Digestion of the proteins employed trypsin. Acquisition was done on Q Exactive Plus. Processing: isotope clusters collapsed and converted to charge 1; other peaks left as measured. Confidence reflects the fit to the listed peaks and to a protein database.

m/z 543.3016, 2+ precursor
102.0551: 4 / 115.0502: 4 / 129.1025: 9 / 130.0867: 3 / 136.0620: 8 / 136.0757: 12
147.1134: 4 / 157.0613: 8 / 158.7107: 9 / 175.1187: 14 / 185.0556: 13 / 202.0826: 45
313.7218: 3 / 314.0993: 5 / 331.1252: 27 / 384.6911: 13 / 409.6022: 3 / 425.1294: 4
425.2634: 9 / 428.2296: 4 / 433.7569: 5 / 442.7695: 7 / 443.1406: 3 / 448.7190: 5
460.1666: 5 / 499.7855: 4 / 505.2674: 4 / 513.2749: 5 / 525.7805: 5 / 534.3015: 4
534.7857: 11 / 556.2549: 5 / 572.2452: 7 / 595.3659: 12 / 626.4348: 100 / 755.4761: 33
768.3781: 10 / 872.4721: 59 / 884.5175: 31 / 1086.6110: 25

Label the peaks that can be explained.
y1 +K = 147.1134 | y5 = 626.4348 | y5(2+) = 313.7218 | y6 +E = 755.4761 | y7 +E = 884.5175 | y7(2+) = 442.7695 | y8(2+) +N = 499.7855 | b2 +SN = 202.0826 | b3 +E = 331.1252 | b4 +E = 460.1666 | y1-H2O = 129.1025 | y1-NH3 = 130.0867 | y7-H2O(2+) = 433.7569 | b2-NH3 = 185.0556 | b3-NH3 = 314.0993 | b4-NH3 = 443.1406 | p-H2O(2+) = 534.3015 | p-NH3(2+) = 534.7857 | E immonium = 102.0551

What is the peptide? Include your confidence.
{"SNEEPLLRK": "99%"}

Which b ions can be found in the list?
b2, b3 and b4.

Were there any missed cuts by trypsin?
1; cleavage was missed after R8.

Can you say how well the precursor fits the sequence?
Theoretical m/z = 543.3011, thus error = +0.9 ppm.

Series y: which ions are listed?
y1, y5, y6, y7 and y8.